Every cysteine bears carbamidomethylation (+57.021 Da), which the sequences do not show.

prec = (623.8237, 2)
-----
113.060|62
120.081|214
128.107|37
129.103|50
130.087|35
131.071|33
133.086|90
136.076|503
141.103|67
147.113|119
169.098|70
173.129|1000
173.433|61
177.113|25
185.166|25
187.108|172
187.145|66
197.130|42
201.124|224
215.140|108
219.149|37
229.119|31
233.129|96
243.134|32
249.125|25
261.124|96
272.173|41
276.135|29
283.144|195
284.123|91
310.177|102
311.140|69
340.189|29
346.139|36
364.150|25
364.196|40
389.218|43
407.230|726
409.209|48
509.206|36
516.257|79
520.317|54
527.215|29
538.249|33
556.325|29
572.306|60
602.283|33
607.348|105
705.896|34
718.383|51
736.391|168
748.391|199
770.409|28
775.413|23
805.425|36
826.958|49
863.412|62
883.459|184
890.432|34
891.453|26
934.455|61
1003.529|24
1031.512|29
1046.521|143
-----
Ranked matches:
* SIYFESLPYK, 99%
Modified residues: none
Calculated monoisotopic mass: 1245.6281 Da
Explained intensity: 67%
Backbone bonds with an ion: 8 of 9
Measured neutral mass: 1245.633 Da
Specificity: one end was not made by the enzyme
Ions assigned: 120.081 (imm. F), 129.103 (y1-H2O), 130.087 (y1-NH3), 136.076 (imm. Y), 147.113 (y1), 173.129 (a2), 201.124 (b2), 233.129 (PY-CO internal), 261.124 (PY internal), 283.144 (YF-CO internal), 310.177 (y2), 311.140 (YF internal), 346.139 (FES-H2O internal), 364.150 (FES internal), 389.218 (y3-H2O), 407.230 (y3), 520.317 (y4), 527.215 (YFES internal), 607.348 (y5), 718.383 (y6-H2O), 736.391 (y6), 883.459 (y7), 1046.521 (y8)

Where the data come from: Source organism: Arabidopsis thaliana. Sample conditions: strain: T87 cell line; material: cultured cells; genotype: stably expressing 3xFLAG-10xHis-NRPE1 and GFP; extract: anti-FLAG affinity purified Pol V complex; medium: JPL3 medium. The peptides come from proteins digested with trypsin. The instrument in this experiment was Q Exactive; ions were fragmented by HCD.